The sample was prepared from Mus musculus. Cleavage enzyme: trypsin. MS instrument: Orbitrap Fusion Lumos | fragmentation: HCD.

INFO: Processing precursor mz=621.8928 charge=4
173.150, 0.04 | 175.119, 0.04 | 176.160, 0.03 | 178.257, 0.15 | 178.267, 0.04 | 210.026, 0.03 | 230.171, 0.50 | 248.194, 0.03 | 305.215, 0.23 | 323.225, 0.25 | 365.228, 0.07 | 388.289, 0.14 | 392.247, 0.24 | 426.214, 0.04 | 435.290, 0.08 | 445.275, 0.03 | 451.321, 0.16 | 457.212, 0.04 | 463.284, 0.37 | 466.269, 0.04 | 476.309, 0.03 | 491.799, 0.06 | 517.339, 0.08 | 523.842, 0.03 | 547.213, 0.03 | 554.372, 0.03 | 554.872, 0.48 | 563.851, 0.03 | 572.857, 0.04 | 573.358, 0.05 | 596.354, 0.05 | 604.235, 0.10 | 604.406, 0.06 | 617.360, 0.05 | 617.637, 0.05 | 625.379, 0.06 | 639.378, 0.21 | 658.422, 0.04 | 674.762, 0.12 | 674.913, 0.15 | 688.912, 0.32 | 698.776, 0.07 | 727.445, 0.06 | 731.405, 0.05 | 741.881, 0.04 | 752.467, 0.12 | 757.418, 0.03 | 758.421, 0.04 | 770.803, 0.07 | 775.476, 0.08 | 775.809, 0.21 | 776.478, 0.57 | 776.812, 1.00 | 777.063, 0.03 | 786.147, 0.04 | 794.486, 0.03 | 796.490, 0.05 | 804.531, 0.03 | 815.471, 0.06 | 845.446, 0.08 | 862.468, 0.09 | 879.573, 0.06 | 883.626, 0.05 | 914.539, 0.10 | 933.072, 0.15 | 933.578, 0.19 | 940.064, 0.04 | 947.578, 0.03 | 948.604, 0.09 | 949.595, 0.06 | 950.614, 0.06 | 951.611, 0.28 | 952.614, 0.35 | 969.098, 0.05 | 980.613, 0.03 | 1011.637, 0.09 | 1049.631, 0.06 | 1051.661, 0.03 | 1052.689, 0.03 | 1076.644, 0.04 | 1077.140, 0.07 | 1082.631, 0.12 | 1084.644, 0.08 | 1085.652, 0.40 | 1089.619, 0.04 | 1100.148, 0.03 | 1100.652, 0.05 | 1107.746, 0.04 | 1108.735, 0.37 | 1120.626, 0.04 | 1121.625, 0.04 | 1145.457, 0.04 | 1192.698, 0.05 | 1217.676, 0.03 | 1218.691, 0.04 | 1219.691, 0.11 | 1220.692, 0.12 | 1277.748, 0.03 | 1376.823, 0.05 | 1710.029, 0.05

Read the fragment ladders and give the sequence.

Converting the precursor at m/z 621.8928 (4+) to neutral mass gives 2483.542 Da.

y series read C-terminus first; origin at water plus a proton (19.018):
y1 451.321: +432.303 = K(+304.21)
y2 883.626: +432.305 = K(+304.21)
y4 1108.735: +225.109 = a gap (could be P + Q, in either order)
Mass difference, last y ion to MH+: 1375.81 = unidentified residues

b series, N-terminal residue first, counted from a proton (1.007):
b1 392.247: +391.240 = S with the terminal +304.21
b2 463.284: +71.037 = A
b4 617.360: +154.076 = a gap (could be G + P, in either order)
b(n) 731.405: +114.045 = a gap consistent with N, or G + G
b(n) 845.446: +114.041 = N
b(n) 1277.748: +432.302 = K(+304.21)
b(n) 1376.823: +99.075 = V

These singly charged ions give only part of the sequence: (tmtpro)-SA<154.076><114.045>NK(tmtpro)V<225.109>K(tmtpro)K(tmtpro).

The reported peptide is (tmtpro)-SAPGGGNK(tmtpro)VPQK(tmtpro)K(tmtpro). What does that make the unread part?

The gap of 154.076 is PG, calculated 154.074.
The gap of 114.045 is GG, calculated 114.043.
The gap of 225.109 is PQ, calculated 225.111.
The whole peptide comes to 2483.533 Da, against 2483.542 measured.

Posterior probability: 99%
Peaks accounted for: [(451.321, "y1"), (883.626, "y2"), (1108.735, "y4"), (554.872, "y4++"), (604.406, "y5++"), (1011.637, "y11++"), (674.762, "y11+++"), (392.247, "b1"), (463.284, "b2"), (617.360, "b4"), (731.405, "b6"), (845.446, "b7"), (1277.748, "b8"), (639.378, "b8++"), (1376.823, "b9"), (688.912, "b9++"), (445.275, "b2-H2O"), (435.290, "a2"), (617.637, "precursor-NH3++++"), (658.422, "int(PQK(tmtpro))"), (815.471, "int(PGGGNK(tmtpro))"), (305.215, "tag ion")]